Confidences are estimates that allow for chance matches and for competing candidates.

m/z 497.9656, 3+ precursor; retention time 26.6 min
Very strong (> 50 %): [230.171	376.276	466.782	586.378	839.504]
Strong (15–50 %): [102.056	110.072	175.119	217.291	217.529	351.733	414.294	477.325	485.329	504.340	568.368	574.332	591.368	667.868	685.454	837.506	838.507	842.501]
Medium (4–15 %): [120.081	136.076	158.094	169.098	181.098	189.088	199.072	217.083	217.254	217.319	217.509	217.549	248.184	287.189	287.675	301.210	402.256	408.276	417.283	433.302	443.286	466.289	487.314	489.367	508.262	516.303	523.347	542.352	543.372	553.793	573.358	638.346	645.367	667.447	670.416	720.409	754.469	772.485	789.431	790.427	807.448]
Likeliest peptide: (+229.16)-AIATVSENTK(+229.16), 99%
Protein match: Rab GTPase-binding effector protein 1 (Rabep1, O35550) | Organism: Rattus norvegicus | Residues the ladder does not order: none
Fragment matches:
E immonium: 102.056
internal-SE-28: 189.088
internal-SE-18: 199.072
internal-SE: 217.083
tag ion: 230.171
y3-17^2: 287.675
b1: 301.210
y1: 376.276
b2: 414.294
y2: 477.325
b3: 485.329
b4-18: 568.368
y3-18: 573.358
b4: 586.378
y3: 591.368
b5-18: 667.447
b5: 685.454
y4: 720.409
b6-18: 754.469
b6: 772.485
y5-18: 789.431
y5-17: 790.427
y5: 807.448

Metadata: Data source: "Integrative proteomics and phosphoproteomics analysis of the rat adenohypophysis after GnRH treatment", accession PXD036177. The sample was prepared from Rattus norvegicus. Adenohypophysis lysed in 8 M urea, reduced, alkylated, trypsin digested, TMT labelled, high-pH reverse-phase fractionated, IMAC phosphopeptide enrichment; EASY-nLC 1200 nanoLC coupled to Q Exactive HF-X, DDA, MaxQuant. Experimental condition: material: adenohypophysis; multiplexed conditions: negative control and GnRH (gonadorelin) treated. Proteins were subjected to digestion with trypsin. Method used for fragmentation: HCD.